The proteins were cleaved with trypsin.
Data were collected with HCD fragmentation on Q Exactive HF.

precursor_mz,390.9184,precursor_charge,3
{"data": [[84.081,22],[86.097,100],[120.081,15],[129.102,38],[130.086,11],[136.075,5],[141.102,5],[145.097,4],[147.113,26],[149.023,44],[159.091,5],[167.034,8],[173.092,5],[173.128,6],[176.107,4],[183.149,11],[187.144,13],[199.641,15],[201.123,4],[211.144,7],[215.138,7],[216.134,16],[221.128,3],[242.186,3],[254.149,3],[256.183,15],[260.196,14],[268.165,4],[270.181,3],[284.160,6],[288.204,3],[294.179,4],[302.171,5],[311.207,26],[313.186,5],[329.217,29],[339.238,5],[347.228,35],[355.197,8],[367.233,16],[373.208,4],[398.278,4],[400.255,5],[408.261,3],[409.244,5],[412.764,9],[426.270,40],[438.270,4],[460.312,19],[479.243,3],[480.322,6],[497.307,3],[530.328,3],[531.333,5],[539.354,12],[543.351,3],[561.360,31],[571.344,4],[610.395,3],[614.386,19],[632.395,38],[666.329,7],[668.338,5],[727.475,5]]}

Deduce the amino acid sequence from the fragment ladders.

Precursor (3+) at m/z 390.9184: neutral mass 1169.733 Da.

y series, read from the C-terminus, beginning at water plus a proton (19.018):
y1 147.113: +128.095 = K
y2 260.196: +113.083 = L/I
y3 347.228: +87.032 = S
y4 460.312: +113.084 = L/I
y5 561.360: +101.048 = T
y6 632.395: +71.035 = A
MH+ exceeds the last y ion by 538.35, corresponding to an unread stretch

b ladder, starting at 1.007 for a proton, read from the N-terminus:
b2 216.134: +215.127 = maybe K + S; order not shown
b3 329.217: +113.083 = L/I
b4 426.270: +97.053 = P
b5 539.354: +113.084 = L/I
b6 610.395: +71.041 = A

Partial sequence: [215.127]LPLATLSLK. I and L are not distinguished.

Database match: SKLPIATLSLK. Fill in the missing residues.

SK accounts for the 215.127 gap (calc. 215.127).
Total: 1169.738 Da calculated, 1169.733 Da from the precursor.

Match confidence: 99%
Fragment matches: 84.081 = immonium K-NH3 | 86.097 = immonium L/I | 129.102 = y1-H2O | 130.086 = y1-NH3 | 145.097 = int. AT-CO | 147.113 = y1 | 173.092 = int. AT | 173.128 = int. LS-CO | 183.149 = int. LP-CO | 187.144 = int. TL-CO | 201.123 = int. LS | 211.144 = int. LP | 215.138 = int. TL | 216.134 = b2 | 242.186 = y2-H2O | 260.196 = y2 | 270.181 = b5 2+ | 284.160 = int. TLS-H2O | 302.171 = int. TLS | 311.207 = b3-H2O | 329.217 = b3 | 339.238 = int. KLP | 347.228 = y3 | 373.208 = int. ATLS | 398.278 = a4 | 408.261 = b4-H2O | 409.244 = b4-NH3 | 412.764 = b8 2+ | 426.270 = b4 | 460.312 = y4 | 539.354 = b5 | 543.351 = y5-H2O | 561.360 = y5 | 610.395 = b6 | 614.386 = y6-H2O | 632.395 = y6 | 727.475 = y7-H2O